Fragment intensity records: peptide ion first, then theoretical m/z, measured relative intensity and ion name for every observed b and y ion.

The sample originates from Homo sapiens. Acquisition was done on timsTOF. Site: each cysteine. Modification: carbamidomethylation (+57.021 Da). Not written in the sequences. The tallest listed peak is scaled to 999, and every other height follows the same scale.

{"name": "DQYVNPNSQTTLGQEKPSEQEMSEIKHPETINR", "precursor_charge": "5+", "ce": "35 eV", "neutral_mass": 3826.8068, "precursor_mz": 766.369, "peaks": [[244.093, 666, "b2"], [365.198, 421, "y6++"], [407.156, 440, "b3"], [433.728, 666, "y7++"], [497.775, 641, "y8++"], [503.294, 408, "y4"], [506.225, 364, "b4"], [618.838, 999, "y10++"], [620.267, 528, "b5"], [727.875, 766, "y12++"], [729.389, 408, "y6"], [792.396, 911, "y13++"], [866.448, 427, "y7"], [918.395, 509, "b8"], [1012.989, 591, "y17++"], [1046.454, 735, "b9"], [1141.558, 722, "y19++"], [1323.702, 358, "y11"], [1454.742, 352, "y12"]]}

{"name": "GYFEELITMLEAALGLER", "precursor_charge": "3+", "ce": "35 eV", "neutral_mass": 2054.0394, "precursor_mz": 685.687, "peaks": [[417.246, 819, "y3"], [474.267, 920, "y4"], [497.203, 999, "b4"], [587.351, 382, "y5"], [626.246, 606, "b5"], [658.388, 864, "y6"], [729.425, 696, "y7"], [739.330, 618, "b6"], [858.468, 674, "y8"]]}

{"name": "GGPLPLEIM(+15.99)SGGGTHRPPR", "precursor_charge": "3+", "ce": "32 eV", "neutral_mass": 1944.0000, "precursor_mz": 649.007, "peaks": [[212.103, 999, "b3"], [272.172, 348, "y2"], [325.187, 786, "b4"], [369.224, 335, "y3"], [511.268, 825, "y10++"], [525.326, 193, "y4"], [641.328, 774, "y12++"], [664.366, 419, "b7"], [705.849, 554, "y13++"], [710.848, 702, "b15++"], [762.391, 509, "y14++"], [777.451, 658, "b8"], [788.899, 793, "b16++"], [810.917, 935, "y15++"], [867.459, 580, "y16++"], [915.986, 606, "y17++"], [934.497, 342, "y9"]]}

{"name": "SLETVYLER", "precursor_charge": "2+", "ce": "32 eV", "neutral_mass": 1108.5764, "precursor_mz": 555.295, "peaks": [[201.123, 77, "b2"], [304.162, 250, "y2"], [330.166, 123, "b3"], [417.246, 69, "y3"], [431.214, 205, "b4"], [530.282, 66, "b5"], [580.309, 930, "y4"], [679.377, 687, "y5"], [693.345, 89, "b6"], [780.425, 803, "y6"], [806.429, 91, "b7"], [909.468, 999, "y7"], [1022.552, 104, "y8"]]}

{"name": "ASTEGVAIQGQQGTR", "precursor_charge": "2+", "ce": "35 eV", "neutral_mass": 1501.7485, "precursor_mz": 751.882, "peaks": [[333.188, 91, "y3"], [389.167, 193, "b4"], [446.188, 284, "b5"], [461.247, 76, "y4"], [545.257, 313, "b6"], [589.305, 83, "y5"], [616.294, 292, "b7"], [646.327, 590, "y6"], [729.378, 72, "b8"], [774.385, 999, "y7"], [857.436, 136, "b9"], [887.469, 79, "y8"], [914.458, 224, "b10"], [958.506, 624, "y9"], [1042.516, 86, "b11"], [1057.575, 124, "y10"], [1114.596, 371, "y11"], [1170.575, 122, "b12"], [1243.639, 60, "y12"]]}

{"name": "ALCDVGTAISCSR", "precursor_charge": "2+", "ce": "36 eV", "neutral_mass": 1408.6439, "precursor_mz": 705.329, "peaks": [[345.159, 104, "b3"], [422.182, 269, "y3"], [460.186, 314, "b4"], [509.214, 639, "y4"], [559.254, 72, "b5"], [616.276, 238, "b6"], [622.298, 125, "y5"], [693.335, 483, "y6"], [717.324, 105, "b7"], [788.361, 47, "b8"], [794.383, 455, "y7"], [851.404, 999, "y8"], [901.445, 113, "b9"], [950.472, 275, "y9"], [988.477, 44, "b10"], [1065.499, 339, "y10"], [1225.530, 188, "y11"]]}

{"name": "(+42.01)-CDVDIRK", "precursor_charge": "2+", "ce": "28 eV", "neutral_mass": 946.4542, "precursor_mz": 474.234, "peaks": [[303.214, 252, "y2"], [318.075, 74, "b2"], [416.298, 413, "y3"], [417.144, 180, "b3"], [531.325, 999, "y4"], [532.171, 175, "b4"], [630.393, 639, "y5"], [745.420, 305, "y6"], [801.356, 204, "b6"]]}

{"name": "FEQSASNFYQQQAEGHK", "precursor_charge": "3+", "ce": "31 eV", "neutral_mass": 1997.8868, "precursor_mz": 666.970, "peaks": [[277.118, 999, "b2"], [284.172, 424, "y2"], [563.246, 339, "b5"], [669.331, 334, "y6"], [718.831, 526, "y12++"], [754.350, 553, "y13++"], [797.390, 120, "y7"], [797.866, 308, "y14++"], [861.895, 268, "y15++"], [925.449, 370, "y8"], [926.898, 219, "b16++"], [1088.512, 170, "y9"], [1349.623, 428, "y11"]]}

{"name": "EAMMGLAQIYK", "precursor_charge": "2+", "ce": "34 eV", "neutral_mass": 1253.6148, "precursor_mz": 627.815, "peaks": [[310.176, 357, "y2"], [332.127, 240, "b3"], [423.260, 781, "y3"], [551.319, 363, "y4"], [622.356, 503, "y5"], [633.273, 195, "b6"], [704.311, 198, "b7"], [735.440, 541, "y6"], [792.461, 999, "y7"], [923.502, 295, "y8"], [1054.542, 188, "y9"], [1125.579, 104, "y10"]]}

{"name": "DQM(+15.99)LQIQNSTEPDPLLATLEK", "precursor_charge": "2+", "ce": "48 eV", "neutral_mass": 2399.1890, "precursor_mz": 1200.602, "peaks": [[391.128, 333, "b3"], [490.287, 659, "y4"], [504.212, 401, "b4"], [561.324, 250, "y5"], [632.271, 310, "b5"], [674.408, 598, "y6"], [745.355, 431, "b6"], [884.545, 227, "y8"], [987.456, 439, "b8"], [999.572, 280, "y9"], [1096.625, 999, "y10"], [1225.667, 227, "y11"], [1413.747, 288, "y13"]]}